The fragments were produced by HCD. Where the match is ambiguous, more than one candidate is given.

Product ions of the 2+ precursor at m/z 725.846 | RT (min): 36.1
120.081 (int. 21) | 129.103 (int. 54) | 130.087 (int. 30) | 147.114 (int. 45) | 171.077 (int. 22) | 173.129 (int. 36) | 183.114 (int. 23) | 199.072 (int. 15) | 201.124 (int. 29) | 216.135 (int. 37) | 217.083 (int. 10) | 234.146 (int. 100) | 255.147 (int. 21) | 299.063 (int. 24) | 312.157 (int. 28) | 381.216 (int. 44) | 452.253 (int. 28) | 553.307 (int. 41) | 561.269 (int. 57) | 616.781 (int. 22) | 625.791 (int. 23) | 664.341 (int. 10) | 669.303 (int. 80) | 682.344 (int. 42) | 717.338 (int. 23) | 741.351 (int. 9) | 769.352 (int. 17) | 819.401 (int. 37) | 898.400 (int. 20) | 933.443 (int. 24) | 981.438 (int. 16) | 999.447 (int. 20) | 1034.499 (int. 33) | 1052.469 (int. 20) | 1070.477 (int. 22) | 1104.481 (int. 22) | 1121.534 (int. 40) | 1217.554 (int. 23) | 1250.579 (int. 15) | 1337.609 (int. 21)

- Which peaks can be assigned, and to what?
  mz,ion
147.11,y1 +K
234.15,y2 +S
381.22,y3 +F
452.25,y4 +A
553.31,y5 +T
682.34,y6 +E
819.40,y7 +H
933.44,y8 +N
1034.50,y9 +T
1121.53,y10 +S
561.27,y10 2+
1250.58,y11 +E
625.79,y11 2+
1337.61,y12 +S
669.30,y12 2+
201.12,b2 +IS
769.35,b7
898.40,b8 +E
999.45,b9 +T
1070.48,b10 +A
1217.55,b11 +F
129.10,y1-H2O
130.09,y1-NH3
216.14,y2-H2O
664.34,y6-H2O
616.78,y11-H2O 2+
183.11,b2-H2O
312.16,b3-H2O
981.44,b9-H2O
1052.47,b10-H2O
173.13,a2
717.34,precursor-NH3 2+
199.07,SE-H2O internal
217.08,SE internal
120.08,imm F

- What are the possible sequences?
  ISESTNHETAFSK [99%]

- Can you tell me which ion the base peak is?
  At m/z 234.146 the ion is y2, which denotes the last 2 residues (SK), charge 1+.

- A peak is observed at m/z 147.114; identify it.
  The peak at m/z 147.114 is assigned to y1, which represents the last residue (K), charge 1+.

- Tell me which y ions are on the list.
  y1, y2, y3, y4, y5, y6, y7, y8, y9, y10, y11 and y12.

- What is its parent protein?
  Potassium voltage-gated channel subfamily A member 10 (KCNA10, Q16322), residues 53 to 65.